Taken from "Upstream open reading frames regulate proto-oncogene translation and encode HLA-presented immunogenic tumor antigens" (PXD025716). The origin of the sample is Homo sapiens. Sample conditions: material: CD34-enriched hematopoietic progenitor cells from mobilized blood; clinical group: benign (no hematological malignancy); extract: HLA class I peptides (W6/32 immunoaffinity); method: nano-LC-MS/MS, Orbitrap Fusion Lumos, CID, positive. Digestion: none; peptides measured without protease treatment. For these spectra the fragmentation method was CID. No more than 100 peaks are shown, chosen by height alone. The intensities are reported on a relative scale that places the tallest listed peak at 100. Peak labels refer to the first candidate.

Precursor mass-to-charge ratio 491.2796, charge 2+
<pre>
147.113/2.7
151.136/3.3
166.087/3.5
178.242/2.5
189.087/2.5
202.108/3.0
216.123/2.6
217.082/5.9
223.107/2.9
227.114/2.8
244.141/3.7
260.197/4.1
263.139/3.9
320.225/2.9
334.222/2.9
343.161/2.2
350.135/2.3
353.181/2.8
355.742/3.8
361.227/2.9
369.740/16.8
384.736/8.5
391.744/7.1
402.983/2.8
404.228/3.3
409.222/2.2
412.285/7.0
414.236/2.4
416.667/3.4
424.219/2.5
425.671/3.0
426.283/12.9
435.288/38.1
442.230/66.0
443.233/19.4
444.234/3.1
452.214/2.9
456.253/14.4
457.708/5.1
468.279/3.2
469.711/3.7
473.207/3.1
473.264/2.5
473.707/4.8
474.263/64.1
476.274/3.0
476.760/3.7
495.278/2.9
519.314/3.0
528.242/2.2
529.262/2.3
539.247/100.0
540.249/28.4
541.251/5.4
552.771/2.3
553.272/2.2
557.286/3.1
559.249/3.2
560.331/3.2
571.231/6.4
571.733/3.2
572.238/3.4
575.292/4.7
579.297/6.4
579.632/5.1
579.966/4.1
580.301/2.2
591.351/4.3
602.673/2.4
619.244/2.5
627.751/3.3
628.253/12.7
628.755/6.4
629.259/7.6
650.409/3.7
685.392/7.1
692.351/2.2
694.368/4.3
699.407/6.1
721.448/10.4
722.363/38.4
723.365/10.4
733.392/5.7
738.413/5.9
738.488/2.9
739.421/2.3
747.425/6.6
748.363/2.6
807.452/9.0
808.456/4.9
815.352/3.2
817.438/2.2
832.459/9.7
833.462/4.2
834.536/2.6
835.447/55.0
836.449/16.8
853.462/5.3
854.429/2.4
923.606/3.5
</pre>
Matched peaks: 147.11 -> y1 +K | 260.20 -> y2 +L | 591.35 -> y5 +PSF | 738.41 -> y6 +F | 244.14 -> b2 +SR | 575.29 -> b5 +FPS | 722.36 -> b6 +F | 835.45 -> b7 +L | 227.11 -> b2-NH3 | 557.29 -> b5-H2O | 817.44 -> b7-H2O | 409.22 -> b7-H2O++ | 694.37 -> a6 | 807.45 -> a7 | 723.37 -> b6 iso1 | 739.42 -> y6 iso1 | 808.46 -> a7 iso1 | 836.45 -> b7 iso1
Match: SRFPSFLK
Confidence in the match: 99%
Also possible: none
Modified residues: none; Calculated mass: 980.5444 Da; Error: +0.3 ppm; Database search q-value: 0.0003; Species: Homo sapiens; Neutral mass: 980.545 Da